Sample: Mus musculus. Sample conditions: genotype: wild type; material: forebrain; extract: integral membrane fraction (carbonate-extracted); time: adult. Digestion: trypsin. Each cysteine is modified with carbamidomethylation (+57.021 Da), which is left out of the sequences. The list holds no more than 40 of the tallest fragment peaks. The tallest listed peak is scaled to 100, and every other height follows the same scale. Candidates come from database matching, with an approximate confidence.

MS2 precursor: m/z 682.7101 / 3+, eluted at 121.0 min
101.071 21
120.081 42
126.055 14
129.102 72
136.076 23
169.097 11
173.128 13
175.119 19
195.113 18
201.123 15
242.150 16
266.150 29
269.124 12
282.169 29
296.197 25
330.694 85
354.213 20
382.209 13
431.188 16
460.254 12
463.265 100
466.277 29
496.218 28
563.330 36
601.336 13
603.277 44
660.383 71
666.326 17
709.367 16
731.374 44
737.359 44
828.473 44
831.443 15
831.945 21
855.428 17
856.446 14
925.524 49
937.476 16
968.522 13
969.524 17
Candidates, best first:
1. VTLAPPWN(deam)GLAPPAPPPPPR (moderate)
Observed mass: 2045.108 Da
Fragment ions: y_9 2+ = 463.265; y_6 2+ = 330.694; y_6 = 660.383; y_9 = 925.524; y_8 = 828.473; y_5 = 563.330; y_5 2+ = 282.169; y_4 = 466.277; internal APP = 266.150; internal PPWN(deam) = 496.218; b_3-H2O = 296.197; y_16 2+ isotope = 831.945; y_1 = 175.119; internal PP = 195.113; internal PPWN(deam)GL = 666.326; b_9 = 937.476; internal GLA = 242.150; b_2 = 201.123; y_16 2+ = 831.443; a_2 = 173.128; internal PPAPP = 460.254; internal AP = 169.097